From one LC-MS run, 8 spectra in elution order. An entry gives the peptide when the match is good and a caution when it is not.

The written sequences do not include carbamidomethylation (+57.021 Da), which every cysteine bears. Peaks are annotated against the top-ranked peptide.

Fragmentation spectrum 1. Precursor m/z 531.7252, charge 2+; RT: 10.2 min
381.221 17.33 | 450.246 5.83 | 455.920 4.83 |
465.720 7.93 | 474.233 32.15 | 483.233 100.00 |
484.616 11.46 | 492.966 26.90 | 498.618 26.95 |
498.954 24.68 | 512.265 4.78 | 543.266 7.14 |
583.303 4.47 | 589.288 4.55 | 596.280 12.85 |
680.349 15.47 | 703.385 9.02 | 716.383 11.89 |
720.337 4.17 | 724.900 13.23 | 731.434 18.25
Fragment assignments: y3 381.22; y6 680.35; y4 512.27; y5 583.30
Putative IDs: {"QSS(ph)PAMPHK": 0.75, "QS(ph)SPAMPHK": 0.15}
Same sequence; the site is what is uncertain.

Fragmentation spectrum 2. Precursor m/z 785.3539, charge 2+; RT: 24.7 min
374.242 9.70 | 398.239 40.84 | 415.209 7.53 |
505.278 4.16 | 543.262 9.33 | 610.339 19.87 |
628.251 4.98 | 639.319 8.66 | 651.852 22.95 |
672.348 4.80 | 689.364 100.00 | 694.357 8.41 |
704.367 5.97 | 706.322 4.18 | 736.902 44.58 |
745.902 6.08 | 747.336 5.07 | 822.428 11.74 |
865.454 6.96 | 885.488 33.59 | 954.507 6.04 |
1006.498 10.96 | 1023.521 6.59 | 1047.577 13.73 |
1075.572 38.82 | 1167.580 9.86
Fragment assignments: y6 689.36; y8 885.49; y3 374.24; internal-PSMVQ 543.26; y9-H3PO4 954.51; y6-NH3 672.35; y13++ 706.32; y4 505.28
Putative IDs: {"SAQGSSS(ph)PVPSMVQK": 0.70, "SAQGSS(ph)SPVPSMVQK": 0.10, "SAQGS(ph)SSPVPSMVQK": 0.05}
Same sequence; the site is what is uncertain.

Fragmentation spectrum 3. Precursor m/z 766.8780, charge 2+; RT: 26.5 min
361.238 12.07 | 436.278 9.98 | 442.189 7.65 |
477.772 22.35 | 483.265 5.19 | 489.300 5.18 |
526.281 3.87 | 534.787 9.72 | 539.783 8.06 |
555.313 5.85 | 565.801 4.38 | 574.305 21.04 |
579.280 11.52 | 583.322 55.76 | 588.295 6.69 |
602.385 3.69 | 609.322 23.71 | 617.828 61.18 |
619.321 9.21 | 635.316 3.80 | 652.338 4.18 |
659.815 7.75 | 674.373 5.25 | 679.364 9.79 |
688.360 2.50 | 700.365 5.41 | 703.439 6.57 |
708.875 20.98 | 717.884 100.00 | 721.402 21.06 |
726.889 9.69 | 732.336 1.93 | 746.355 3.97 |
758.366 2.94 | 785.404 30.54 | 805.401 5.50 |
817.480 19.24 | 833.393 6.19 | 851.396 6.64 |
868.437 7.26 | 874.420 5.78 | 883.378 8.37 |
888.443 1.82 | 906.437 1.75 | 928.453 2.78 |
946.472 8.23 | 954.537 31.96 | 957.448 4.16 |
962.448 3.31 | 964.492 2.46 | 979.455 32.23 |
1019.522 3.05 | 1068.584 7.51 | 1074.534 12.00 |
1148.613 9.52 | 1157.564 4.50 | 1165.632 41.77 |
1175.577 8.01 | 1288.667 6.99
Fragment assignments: p-H3PO4++ 717.88; y11-H3PO4++ 617.83; y10++ 583.32; y10 1165.63; y8 954.54; y8++ 477.77; y10-H2O++ 574.31; y7 817.48; y3 361.24; b10-H3PO4 1074.53; y9++ 534.79; y10-NH3 1148.61; b9-H3PO4 946.47; b11-H3PO4 1175.58; y9 1068.58; b12-H3PO4 1288.67; b11-H3PO4++ 588.30; y6 703.44; b8-H3PO4 833.39; y12-H3PO4++ 674.37; y4 489.30; y9-NH3++ 526.28; y5 602.39; p-NH3++ 758.37; b7-H3PO4 732.34
Putative IDs: {"SLS(ph)PNHNTLQTLK": 0.98}
Explained intensity: 61% | Bonds covered: 8 of 12

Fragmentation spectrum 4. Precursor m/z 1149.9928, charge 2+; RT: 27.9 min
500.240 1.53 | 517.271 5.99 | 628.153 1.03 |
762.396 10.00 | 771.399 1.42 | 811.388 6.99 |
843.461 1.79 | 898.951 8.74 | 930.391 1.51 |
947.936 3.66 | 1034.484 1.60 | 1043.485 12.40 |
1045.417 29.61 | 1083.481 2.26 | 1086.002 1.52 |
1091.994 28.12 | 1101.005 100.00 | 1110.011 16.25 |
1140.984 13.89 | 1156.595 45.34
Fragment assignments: p-H3PO4++ 1101.01; y11 1156.60; b11-H3PO4 1045.42; p-H2O++ 1140.98; y21-H3PO4++ 1043.49; y15-H3PO4++ 762.40; y18-H3PO4++ 898.95; y15++ 811.39; y5 517.27; y18++ 947.94; y21-H2O++ 1083.48; y8 843.46
Putative IDs: {"DSSDSADGRAT(ph)PSENLVPSSAR": 0.90}
Explained intensity: 82% | Bonds covered: 5 of 21

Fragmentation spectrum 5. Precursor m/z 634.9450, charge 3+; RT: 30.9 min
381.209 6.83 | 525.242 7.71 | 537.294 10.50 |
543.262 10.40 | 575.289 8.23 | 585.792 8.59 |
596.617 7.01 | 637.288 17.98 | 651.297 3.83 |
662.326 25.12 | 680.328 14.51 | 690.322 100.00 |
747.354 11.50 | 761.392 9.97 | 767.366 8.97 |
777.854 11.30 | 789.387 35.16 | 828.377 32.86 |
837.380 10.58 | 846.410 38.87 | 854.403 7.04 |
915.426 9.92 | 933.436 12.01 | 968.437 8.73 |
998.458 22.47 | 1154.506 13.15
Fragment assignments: b6 690.32; b8 846.41; b7 789.39; a6 662.33; b9 933.44; b17-H3PO4++ 837.38; a7 761.39; b9-H2O 915.43; b5-H2O 525.24; b13++ 651.30
Putative IDs: {"DSRPSFVGSSSGHTS(ph)TTL": 0.25, "DSRPSFVGSSSGHTST(ph)TL": 0.15, "DSRPSFVGSSS(ph)GHTSTTL": 0.15, "DSRPSFVGSSSGHT(ph)STTL": 0.15}
Same sequence; the site is what is uncertain.

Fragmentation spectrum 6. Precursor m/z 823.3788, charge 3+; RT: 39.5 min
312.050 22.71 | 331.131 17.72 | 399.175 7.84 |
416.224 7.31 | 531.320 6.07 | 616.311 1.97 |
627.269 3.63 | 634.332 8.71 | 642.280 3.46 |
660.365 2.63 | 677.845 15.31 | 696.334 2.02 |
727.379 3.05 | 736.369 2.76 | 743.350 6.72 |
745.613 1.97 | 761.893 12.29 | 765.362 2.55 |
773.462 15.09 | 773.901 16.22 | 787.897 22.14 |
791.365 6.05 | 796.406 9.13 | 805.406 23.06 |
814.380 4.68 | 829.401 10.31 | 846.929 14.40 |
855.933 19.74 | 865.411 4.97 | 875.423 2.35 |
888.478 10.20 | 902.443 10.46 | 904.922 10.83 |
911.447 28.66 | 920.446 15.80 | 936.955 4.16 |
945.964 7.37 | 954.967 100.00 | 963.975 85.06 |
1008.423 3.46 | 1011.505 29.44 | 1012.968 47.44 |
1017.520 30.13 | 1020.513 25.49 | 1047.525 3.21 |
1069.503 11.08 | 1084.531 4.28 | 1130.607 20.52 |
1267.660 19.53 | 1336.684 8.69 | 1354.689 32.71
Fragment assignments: y17-H3PO4++ 963.98; y17++ 1012.97; y11 1354.69; y8 1017.52; y18-H3PO4++ 1020.51; y14-H3PO4++ 805.41; y9 1130.61; y15-H3PO4++ 855.93; y10 1267.66; b4 331.13; y16-H3PO4++ 920.45; y11++ 677.85; y6 773.46; y13-H3PO4++ 761.89; y18++ 1069.50; y15++ 904.92; y7 888.48; y10++ 634.33; y11-H2O 1336.68; y4 531.32; b7-H2O 642.28; y12++ 727.38; y5 660.37
Putative IDs: {"GSDALSETSS(ph)VSHIEDLEKVER": 0.75, "GSDALSETS(ph)SVSHIEDLEKVER": 0.20}
Same sequence; the site is what is uncertain.

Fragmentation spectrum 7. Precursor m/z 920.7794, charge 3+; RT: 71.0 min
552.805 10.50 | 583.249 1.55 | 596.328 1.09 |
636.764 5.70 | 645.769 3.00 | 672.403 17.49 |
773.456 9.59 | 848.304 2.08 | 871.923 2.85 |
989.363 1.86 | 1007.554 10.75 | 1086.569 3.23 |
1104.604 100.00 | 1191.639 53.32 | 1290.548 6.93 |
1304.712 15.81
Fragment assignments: no ion series assigned
Putative IDs: no confident match

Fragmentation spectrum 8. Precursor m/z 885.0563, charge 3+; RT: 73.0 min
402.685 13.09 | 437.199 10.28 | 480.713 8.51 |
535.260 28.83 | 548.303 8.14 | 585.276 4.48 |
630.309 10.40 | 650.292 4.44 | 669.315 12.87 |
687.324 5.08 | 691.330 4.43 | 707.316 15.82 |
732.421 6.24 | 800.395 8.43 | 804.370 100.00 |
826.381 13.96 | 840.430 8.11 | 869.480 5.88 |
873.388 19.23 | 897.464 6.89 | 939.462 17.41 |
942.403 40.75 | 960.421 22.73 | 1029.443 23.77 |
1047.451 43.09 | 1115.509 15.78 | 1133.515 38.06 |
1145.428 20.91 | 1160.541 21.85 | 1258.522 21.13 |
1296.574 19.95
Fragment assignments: y7 804.37; y10-H3PO4 1047.45; b12 1133.52; y4 535.26; y9-H3PO4 960.42; y11-H3PO4 1160.54; y11 1258.52; y10 1145.43; b13 1296.57; y8-H3PO4 873.39; y6 707.32; b12-H2O 1115.51; y7++ 402.69; b8-H2O 669.32; y12-H3PO4++ 630.31; y8-H3PO4++ 437.20; y9-H3PO4++ 480.71; b8 687.32; y5 650.29
Putative IDs: {"SESGGLGVSMVEYVLSSS(ph)PGDSCLR": 0.90}
Explained intensity: 74% | Bonds covered: 9 of 24

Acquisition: This sample is of Homo sapiens origin. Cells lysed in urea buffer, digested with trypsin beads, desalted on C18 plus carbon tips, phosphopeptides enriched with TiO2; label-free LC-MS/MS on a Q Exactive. Conditions of this sample: strain: P31/FUJ; material: acute myeloid leukaemia cell line cells; health: acute myeloid leukaemia; treatment: cytarabine; dose: 2 µM; time: 6 h; extract: phosphopeptide enrichment (TiO2). The digest was prepared with trypsin. The measurements were made on Q Exactive.